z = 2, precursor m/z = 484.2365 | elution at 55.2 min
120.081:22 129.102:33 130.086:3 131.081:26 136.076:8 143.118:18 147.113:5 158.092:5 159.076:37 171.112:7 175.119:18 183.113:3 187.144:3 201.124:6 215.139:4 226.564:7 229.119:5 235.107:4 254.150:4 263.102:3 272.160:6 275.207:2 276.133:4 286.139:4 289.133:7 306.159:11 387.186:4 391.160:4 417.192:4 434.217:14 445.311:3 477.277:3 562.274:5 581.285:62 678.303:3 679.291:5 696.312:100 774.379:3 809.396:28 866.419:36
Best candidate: TGLDFQMR
Confidence in the match: very strong
Modifications: none; Chemical formula: C41H66N12O13S; Calculated mass: 966.4593 Da; Error: -0.9 ppm; Bonds covered: 7 of 7; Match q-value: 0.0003; From protein: TIGR00725 family protein (Ferpe_1325, H9UD09)
Peak labels: Imm-F at 120.081 | a2 at 131.081 | int GL-28 at 143.118 | y1-17 at 158.092 | b2 at 159.076 | int GL at 171.112 | y1 at 175.119 | int LD-28 at 201.124 | int LD at 229.119 | int DF-28 at 235.107 | b3-18 at 254.150 | int DF at 263.102 | b3 at 272.160 | int FQ at 276.133 | int GLD at 286.139 | y2-17 at 289.133 | y2 at 306.159 | b4 at 387.186 | int DFQ at 391.160 | y3-17 at 417.192 | y3 at 434.217 | y4 at 581.285 | y5-18 at 678.303 | y5-17 at 679.291 | y5 at 696.312 | y6 at 809.396 | y7 at 866.419

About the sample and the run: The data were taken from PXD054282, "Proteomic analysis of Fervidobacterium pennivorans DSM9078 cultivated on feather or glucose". organism=Fervidobacterium pennivorans DSM 9078. Protein cleavage by trypsin. The spectra were recorded on Orbitrap Exploris 480.